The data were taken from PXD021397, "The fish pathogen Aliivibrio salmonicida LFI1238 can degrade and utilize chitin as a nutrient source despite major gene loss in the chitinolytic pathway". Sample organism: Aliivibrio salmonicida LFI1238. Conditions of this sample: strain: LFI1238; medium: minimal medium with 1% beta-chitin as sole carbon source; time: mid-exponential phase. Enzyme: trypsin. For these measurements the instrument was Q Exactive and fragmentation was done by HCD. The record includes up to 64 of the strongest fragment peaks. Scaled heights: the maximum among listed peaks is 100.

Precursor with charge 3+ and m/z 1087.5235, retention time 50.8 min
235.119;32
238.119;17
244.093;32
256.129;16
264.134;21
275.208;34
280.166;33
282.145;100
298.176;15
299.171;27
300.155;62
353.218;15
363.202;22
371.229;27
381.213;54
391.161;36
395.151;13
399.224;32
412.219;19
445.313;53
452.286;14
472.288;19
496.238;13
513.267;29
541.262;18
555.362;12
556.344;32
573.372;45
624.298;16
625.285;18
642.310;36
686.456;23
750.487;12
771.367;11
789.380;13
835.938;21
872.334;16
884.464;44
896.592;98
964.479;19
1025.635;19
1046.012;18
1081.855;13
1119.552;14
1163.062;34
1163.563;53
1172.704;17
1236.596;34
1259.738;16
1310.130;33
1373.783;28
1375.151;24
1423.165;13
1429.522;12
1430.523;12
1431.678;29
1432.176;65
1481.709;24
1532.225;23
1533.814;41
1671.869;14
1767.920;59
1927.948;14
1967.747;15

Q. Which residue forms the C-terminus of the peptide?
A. Lysine, i.e. K.

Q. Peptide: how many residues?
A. A total of 27 residues.

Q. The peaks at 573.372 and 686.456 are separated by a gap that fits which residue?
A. It works out to 113.084, which fits leucine or isoleucine (L/I) (residue mass 113.084).

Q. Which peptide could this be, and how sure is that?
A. TPTVNEFFSFYC[+57.0215]PHC[+57.0215]NSFEPLIQGLKK 0.99

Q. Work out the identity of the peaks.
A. 235.119 = internal-PH; 244.093 = internal-NE; 275.208 = y2; 280.166 = internal-PTV-H2O; 282.145 = b3-H2O; 298.176 = internal-PTV; 299.171 = internal-IQG; 300.155 = b3; 371.229 = a4; 381.213 = b4-H2O; 391.161 = internal-NEF; 395.151 = internal-C[+57.0215]PH; 399.224 = b4; 412.219 = internal-PTVN; 445.313 = y4; 452.286 = internal-PLIQ; 496.238 = b5-NH3; 513.267 = b5; 541.262 = internal-PTVNE; 556.344 = y5-NH3; 573.372 = y5; 624.298 = b6-H2O; 625.285 = b6-NH3; 642.310 = b6; 686.456 = y6; 771.367 = b7-H2O; 789.380 = b7; 835.938 = y14++; 884.464 = y15++; 896.592 = y8; 964.479 = y16++; 1025.635 = y9; 1046.012 = y17++; 1081.855 = parent-NH3+++; 1119.552 = y18++; 1163.062 = y19++; 1163.563 = y19++ isotope; 1172.704 = y10; 1236.596 = y20++; 1259.738 = y11; 1310.130 = y21++; 1373.783 = y12; 1423.165 = y23-NH3++; 1431.678 = y23++; 1432.176 = y23++ isotope; 1533.814 = y13; 1767.920 = y15; 1927.948 = y16

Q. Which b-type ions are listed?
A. b3, b4, b5, b6 and b7.

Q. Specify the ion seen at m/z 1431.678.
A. m/z 1431.678 represents y23++, namely the last 23 residues (NEFFSFYCPHCNSFEPLIQGLKK), charge 2+.

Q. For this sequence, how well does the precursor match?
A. Against the calculated m/z of 1087.5230, the error is +0.5 ppm.

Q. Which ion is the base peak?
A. The m/z 282.145 peak is b3-H2O, meaning the first 3 residues (TPT), charge 1+ after loss of water.